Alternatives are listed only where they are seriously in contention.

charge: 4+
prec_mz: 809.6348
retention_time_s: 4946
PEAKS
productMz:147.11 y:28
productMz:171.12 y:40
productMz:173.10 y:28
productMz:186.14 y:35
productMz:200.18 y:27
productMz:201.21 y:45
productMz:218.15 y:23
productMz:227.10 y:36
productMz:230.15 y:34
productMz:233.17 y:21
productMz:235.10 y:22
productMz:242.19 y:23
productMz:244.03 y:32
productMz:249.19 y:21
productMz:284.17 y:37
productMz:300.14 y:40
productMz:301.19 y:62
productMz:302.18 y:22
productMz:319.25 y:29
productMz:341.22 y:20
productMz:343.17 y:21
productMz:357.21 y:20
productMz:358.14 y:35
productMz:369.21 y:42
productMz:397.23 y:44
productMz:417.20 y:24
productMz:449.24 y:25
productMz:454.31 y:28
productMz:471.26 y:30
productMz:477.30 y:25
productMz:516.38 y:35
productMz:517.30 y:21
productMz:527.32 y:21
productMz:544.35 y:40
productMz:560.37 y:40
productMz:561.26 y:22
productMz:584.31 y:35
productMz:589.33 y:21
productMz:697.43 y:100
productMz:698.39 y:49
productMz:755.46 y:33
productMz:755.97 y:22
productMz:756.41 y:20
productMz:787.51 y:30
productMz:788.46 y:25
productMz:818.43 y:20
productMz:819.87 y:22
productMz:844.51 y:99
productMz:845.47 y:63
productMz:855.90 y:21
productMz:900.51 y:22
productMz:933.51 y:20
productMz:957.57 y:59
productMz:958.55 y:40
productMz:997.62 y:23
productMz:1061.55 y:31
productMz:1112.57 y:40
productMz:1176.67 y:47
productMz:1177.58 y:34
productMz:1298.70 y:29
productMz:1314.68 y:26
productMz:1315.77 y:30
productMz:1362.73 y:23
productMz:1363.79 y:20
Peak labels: 147.11 [y1], 218.15 [y2], 319.25 [y3], 477.30 [y5], 818.43 [y8], 1061.55 [y10], 1176.67 [y11], 1362.73 [y13], 755.46 [y14 2+], 819.87 [y15 2+], 186.14 [b1], 301.19 [b2], 527.32 [b4], 584.31 [b5], 697.43 [b6], 844.51 [b7], 957.57 [b8], 1314.68 [b11], 201.21 [y2-NH3], 284.17 [b2-NH3], 698.39 [b6 isotope], 845.47 [b7 isotope], 958.55 [b8 isotope], 1177.58 [y11 isotope], 1363.79 [y13 isotope]
Matches: {"(+57.02)-KDPEGLFLQDNIVAEFSVDENGHM(+15.99)SATAK": "tentative, 60%", "KDPE(+57.02)GLFLQDNIVAEFSVDENGHM(+15.99)SATAK": "speculative, 5%", "K(+57.02)DPEGLFLQDNIVAEFSVDENGHM(+15.99)SATAK": "speculative, 5%"}
Neutral mass: 3234.510 Da

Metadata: The digestion used trypsin. The fragmentation method was HCD. Fragment m/z values are accurate only to about 0.5.